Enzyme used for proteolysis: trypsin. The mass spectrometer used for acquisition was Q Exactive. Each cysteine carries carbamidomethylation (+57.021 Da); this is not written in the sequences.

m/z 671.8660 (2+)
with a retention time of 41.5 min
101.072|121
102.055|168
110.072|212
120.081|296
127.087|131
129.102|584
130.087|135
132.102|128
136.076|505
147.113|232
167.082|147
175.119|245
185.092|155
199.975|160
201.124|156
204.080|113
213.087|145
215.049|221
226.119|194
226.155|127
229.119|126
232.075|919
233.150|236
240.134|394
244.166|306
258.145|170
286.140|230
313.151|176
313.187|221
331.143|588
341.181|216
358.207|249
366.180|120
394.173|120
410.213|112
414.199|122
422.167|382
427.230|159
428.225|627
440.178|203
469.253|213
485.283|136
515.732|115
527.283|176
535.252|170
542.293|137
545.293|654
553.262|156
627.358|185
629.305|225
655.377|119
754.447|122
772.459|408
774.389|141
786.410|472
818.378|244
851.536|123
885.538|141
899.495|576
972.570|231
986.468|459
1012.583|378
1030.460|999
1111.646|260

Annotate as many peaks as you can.
| m/z | ion |
|---|---|
| 147.113 | y1 |
| 244.166 | y2 |
| 358.207 | y3 |
| 786.410 | y7 |
| 899.495 | y8 |
| 1012.583 | y9 |
| 1111.646 | y10 |
| 232.075 | b2 |
| 331.143 | b3 |
| 129.102 | y1-H2O |
| 130.087 | y1-NH3 |
| 226.155 | y2-H2O |
| 341.181 | y3-NH3 |
| 204.080 | a2 |
| 414.199 | internal IDAN |
| 428.225 | internal ANKN |

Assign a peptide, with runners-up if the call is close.
  ACVLIDANKNPK [90%]

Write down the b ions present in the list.
b2 and b3.

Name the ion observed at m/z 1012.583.
m/z 1012.583 is labelled y9, which refers to the last 9 residues (LIDANKNPK), charge 1+.